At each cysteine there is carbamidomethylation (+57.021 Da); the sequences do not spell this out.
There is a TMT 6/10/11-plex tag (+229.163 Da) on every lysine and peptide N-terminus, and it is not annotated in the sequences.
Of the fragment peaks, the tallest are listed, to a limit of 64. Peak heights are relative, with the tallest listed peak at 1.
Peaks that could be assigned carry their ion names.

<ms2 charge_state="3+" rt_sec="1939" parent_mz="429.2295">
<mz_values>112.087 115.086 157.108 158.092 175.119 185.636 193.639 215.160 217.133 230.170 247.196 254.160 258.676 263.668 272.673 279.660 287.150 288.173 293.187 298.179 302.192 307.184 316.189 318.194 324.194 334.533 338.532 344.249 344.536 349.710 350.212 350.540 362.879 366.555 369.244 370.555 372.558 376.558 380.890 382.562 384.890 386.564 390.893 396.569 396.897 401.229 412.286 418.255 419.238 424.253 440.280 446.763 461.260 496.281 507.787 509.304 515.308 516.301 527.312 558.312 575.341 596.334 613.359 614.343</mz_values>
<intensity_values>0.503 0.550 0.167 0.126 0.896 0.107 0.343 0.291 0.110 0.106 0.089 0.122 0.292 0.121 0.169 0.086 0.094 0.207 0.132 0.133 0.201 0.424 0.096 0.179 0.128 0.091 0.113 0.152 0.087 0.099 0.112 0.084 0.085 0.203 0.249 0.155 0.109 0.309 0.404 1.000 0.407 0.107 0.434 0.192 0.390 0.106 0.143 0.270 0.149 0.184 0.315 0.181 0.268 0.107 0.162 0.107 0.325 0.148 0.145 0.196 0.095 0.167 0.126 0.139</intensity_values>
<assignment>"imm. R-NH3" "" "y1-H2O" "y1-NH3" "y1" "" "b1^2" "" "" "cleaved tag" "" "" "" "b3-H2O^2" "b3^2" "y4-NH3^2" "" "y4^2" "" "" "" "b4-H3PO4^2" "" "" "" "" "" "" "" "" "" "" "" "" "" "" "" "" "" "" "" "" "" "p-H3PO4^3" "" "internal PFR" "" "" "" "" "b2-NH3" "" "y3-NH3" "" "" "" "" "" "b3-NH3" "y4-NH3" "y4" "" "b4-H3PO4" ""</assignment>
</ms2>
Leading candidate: RASS[Phospho]PFRR
How sure: about even, 60%
Precursor neutral mass: 1284.667 Da

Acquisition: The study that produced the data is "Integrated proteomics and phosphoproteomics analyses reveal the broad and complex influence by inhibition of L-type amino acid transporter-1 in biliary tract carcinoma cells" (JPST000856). Source species: Homo sapiens. Experimental condition: strain: HuCCT1; material: biliary tract cancer cells; extract: IMAC phosphopeptide enrichment. The peptides result from digestion with trypsin. The instrument in this experiment was Q Exactive.